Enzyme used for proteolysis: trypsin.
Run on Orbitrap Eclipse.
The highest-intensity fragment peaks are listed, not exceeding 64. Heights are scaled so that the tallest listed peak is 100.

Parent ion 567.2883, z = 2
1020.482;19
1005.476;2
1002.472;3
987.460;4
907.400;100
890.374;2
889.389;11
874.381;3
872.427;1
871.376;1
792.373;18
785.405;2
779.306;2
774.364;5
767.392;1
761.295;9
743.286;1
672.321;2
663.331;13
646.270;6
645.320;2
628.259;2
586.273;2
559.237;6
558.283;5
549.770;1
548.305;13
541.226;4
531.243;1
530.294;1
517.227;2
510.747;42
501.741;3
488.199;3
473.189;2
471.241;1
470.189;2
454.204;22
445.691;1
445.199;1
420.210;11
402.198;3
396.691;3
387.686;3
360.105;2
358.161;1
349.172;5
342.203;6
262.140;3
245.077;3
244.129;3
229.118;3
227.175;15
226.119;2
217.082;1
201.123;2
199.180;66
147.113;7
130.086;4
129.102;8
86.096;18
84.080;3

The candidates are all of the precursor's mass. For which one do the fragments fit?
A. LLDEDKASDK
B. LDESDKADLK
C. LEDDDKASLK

Select A (LLDEDKASDK).

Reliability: near certain, 99%
Ions assigned:
  84.080 immonium K-NH3
  86.096 immonium L/I
  129.102 y1-H2O
  130.086 y1-NH3
  147.113 y1
  199.180 a2
  201.123 int. LD-CO
  217.082 int. DE-CO
  227.175 b2
  229.118 int. LD
  244.129 y2-H2O
  245.077 int. DE
  262.140 y2
  342.203 b3
  349.172 y3
  358.161 int. LDE
  360.105 int. DED
  387.686 y7-H2O^2+
  396.691 y7^2+
  402.198 y4-H2O
  420.210 y4
  445.199 y8-H2O^2+
  445.691 y8-NH3^2+
  454.204 y8^2+
  471.241 b4
  473.189 int. LDED
  488.199 int. DEDK
  501.741 y9-H2O^2+
  510.747 y9^2+
  530.294 y5-H2O
  548.305 y5
  558.283 precursor-H2O^2+
  586.273 b5
  645.320 y6-H2O
  663.331 y6
  767.392 b7-H2O
  774.364 y7-H2O
  785.405 b7
  792.373 y7
  889.389 y8-H2O
  890.374 y8-NH3
  907.400 y8
  987.460 b9
  1002.472 y9-H2O
  1020.482 y9